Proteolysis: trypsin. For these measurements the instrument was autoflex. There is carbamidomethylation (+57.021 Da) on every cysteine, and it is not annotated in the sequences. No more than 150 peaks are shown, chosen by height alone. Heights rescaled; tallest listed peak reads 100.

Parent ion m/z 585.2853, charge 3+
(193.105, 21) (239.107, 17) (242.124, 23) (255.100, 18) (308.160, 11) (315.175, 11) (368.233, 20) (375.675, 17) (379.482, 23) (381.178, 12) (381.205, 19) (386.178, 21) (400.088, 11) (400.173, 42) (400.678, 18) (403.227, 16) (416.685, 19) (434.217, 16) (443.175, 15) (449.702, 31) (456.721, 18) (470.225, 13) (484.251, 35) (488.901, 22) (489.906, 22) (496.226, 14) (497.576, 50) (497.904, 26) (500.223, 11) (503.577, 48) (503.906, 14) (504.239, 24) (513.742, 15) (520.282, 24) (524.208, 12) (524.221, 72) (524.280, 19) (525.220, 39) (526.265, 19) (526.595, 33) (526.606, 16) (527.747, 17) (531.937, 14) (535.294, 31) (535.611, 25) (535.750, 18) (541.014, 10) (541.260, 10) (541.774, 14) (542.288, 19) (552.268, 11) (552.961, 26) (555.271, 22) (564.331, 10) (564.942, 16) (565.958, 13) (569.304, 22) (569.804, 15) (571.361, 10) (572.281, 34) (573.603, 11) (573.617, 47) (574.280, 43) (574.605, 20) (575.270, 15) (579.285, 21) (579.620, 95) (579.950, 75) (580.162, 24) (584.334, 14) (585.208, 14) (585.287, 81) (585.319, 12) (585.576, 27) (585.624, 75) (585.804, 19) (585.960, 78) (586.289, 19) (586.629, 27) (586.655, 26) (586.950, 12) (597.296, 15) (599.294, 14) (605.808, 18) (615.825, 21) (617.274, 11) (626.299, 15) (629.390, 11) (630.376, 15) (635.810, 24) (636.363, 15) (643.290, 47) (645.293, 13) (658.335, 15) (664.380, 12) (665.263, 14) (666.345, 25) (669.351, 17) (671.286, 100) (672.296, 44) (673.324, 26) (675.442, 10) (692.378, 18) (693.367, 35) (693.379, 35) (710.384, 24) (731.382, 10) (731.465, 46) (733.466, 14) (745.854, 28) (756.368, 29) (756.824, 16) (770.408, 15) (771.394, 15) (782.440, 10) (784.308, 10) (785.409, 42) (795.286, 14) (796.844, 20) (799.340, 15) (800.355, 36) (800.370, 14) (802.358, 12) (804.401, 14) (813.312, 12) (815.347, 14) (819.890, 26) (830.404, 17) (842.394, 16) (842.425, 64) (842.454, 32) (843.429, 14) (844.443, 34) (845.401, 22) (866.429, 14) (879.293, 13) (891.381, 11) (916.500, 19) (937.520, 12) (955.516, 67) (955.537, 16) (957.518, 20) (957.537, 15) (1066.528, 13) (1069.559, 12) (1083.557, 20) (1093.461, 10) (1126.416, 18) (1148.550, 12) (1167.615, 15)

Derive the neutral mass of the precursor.
The neutral mass is 1752.834 Da, from (m/z − 1.00728) × 3.

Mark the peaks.
- y4, 484.251
- y7, 785.409
- y8, 842.425
- y9, 955.516
- y10, 1083.557
- y10++, 542.288
- y11++, 615.825
- b4, 524.221
- b5, 671.286
- b6, 799.340
- b6++, 400.173
- b7++, 456.721
- b9++, 535.750
- b11++, 635.810
- y6-H2O, 666.345
- y9-H2O, 937.520
- y10-NH3, 1066.528
- b13-H2O++, 745.854
- a4, 496.226
- a5, 643.290
- p-H2O+++, 579.285
- p-NH3+++, 579.620
- p+++, 585.287
- b6++ 13C, 400.678
- b4 13C, 525.220
- p-NH3+++ 13C, 579.950
- p+++ 13C, 585.624
- p+++ 13C2, 585.960
- y8 13C, 843.429

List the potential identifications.
1. DRDHFQLGTLSHTLN (99%)

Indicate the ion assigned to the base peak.
The ion at m/z 671.286 is b5, corresponding to the first 5 residues (DRDHF), charge 1+.

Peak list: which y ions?
y4, y7, y8, y9, y10 and y11.